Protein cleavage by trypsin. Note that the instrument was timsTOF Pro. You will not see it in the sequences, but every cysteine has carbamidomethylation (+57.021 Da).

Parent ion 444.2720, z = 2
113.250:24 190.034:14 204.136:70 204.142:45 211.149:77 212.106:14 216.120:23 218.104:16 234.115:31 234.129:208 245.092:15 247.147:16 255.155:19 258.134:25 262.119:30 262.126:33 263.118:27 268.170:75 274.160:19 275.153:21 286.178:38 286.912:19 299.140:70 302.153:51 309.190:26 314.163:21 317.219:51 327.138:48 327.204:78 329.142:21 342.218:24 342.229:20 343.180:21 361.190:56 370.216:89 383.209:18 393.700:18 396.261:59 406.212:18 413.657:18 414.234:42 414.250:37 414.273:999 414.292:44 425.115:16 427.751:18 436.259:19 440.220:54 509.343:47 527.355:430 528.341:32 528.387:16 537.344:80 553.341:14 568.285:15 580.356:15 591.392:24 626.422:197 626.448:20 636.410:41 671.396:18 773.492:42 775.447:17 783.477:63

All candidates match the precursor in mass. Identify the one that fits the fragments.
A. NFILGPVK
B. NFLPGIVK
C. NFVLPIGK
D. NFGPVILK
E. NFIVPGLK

C. Counting the matched b and y ions gives 3 for A, 3 for B, 8 for C, 3 for D and 5 for E.

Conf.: 0.99
Assigned peaks:
204.136: y2 +GK
317.219: y3 +I
414.273: y4 +P
527.355: y5 +L
626.422: y6 +V
773.492: y7 +F
262.119: b2 +NF
361.190: b3 +V
396.261: y4-H2O
245.092: b2-NH3
343.180: b3-H2O